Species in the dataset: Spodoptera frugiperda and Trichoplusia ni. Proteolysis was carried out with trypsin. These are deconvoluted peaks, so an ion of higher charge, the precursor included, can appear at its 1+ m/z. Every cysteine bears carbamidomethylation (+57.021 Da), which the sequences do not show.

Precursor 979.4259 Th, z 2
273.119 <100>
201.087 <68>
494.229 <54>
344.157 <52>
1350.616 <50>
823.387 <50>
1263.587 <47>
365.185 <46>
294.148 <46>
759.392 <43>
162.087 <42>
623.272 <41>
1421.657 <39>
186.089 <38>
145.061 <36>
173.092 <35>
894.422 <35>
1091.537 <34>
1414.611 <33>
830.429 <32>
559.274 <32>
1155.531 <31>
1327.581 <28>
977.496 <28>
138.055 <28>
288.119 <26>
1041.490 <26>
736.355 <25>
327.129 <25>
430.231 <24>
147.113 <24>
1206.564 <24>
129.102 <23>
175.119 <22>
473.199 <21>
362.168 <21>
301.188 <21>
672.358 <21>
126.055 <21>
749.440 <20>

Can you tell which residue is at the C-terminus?
Residue: lysine (K).

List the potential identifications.
* AESGQASGN(deam)NFASLEEAM(ox)K, 0.90

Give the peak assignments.
129.102  y1-H2O
145.061  int SG
147.113  y1
173.092  a2
186.089  int GQ
201.087  b2
273.119  int SGQ
288.119  b3
294.148  y2
301.188  y3-CH4SO
327.129  b4-H2O
344.157  int SGQA
365.185  y3
430.231  y4-CH4SO
473.199  b5
494.229  y4
559.274  y5-CH4SO
623.272  y5
672.358  y6-CH4SO
736.355  y6
759.392  y7-CH4SO
823.387  y7
830.429  y8-CH4SO
894.422  y8
977.496  y9-CH4SO
1041.490  y9
1091.537  y10-CH4SO
1155.531  y10
1206.564  y11-CH4SO
1263.587  y12-CH4SO
1327.581  y12
1350.616  y13-CH4SO
1414.611  y13
1421.657  y14-CH4SO

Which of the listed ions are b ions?
b2, b3 and b5.